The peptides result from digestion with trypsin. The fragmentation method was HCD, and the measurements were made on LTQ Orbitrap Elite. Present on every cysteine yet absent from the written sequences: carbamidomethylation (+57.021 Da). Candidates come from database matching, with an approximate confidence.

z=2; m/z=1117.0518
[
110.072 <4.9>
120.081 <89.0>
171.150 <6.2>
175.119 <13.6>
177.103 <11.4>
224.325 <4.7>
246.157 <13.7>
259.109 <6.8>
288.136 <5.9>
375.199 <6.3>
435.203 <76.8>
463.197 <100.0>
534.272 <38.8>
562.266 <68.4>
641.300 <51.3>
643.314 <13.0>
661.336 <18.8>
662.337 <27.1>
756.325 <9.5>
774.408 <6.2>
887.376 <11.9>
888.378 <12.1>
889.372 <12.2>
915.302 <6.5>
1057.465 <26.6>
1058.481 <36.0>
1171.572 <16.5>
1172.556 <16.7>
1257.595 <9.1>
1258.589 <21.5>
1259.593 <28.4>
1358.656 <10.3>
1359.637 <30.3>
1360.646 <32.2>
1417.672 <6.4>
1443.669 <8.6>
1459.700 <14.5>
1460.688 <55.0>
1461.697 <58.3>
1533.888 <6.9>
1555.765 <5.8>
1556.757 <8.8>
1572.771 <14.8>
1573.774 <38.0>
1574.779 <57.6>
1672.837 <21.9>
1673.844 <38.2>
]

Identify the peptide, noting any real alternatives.
[-17.0265]-QFGFVVLTTSLGIMDHEEAR
How sure: 99%

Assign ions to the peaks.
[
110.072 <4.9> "imm(H)"
120.081 <89.0> "imm(F)"
171.150 <6.2> "unknown"
175.119 <13.6> "y1"
177.103 <11.4> "unknown"
224.325 <4.7> "unknown"
246.157 <13.7> "y2"
259.109 <6.8> "b2"
288.136 <5.9> "a3"
375.199 <6.3> "y3"
435.203 <76.8> "a4"
463.197 <100.0> "b4"
534.272 <38.8> "a5"
562.266 <68.4> "b5"
641.300 <51.3> "y5"
643.314 <13.0> "b6-H2O"
661.336 <18.8> "b6"
662.337 <27.1> "unknown"
756.325 <9.5> "y6"
774.408 <6.2> "b7"
887.376 <11.9> "y7"
888.378 <12.1> "y7 iso1"
889.372 <12.2> "unknown"
915.302 <6.5> "unknown"
1057.465 <26.6> "y9"
1058.481 <36.0> "unknown"
1171.572 <16.5> "unknown"
1172.556 <16.7> "unknown"
1257.595 <9.1> "y11"
1258.589 <21.5> "unknown"
1259.593 <28.4> "unknown"
1358.656 <10.3> "y12"
1359.637 <30.3> "unknown"
1360.646 <32.2> "unknown"
1417.672 <6.4> "unknown"
1443.669 <8.6> "unknown"
1459.700 <14.5> "y13"
1460.688 <55.0> "unknown"
1461.697 <58.3> "unknown"
1533.888 <6.9> "unknown"
1555.765 <5.8> "y14-NH3"
1556.757 <8.8> "y14-NH3 iso1"
1572.771 <14.8> "y14"
1573.774 <38.0> "unknown"
1574.779 <57.6> "b15-H2O"
1672.837 <21.9> "unknown"
1673.844 <38.2> "unknown"
]

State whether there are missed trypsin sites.
None present.

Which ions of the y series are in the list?
y1, y2, y3, y5, y6, y7, y9, y11, y12, y13 and y14.

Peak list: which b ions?
b2, b4, b5, b6 and b7.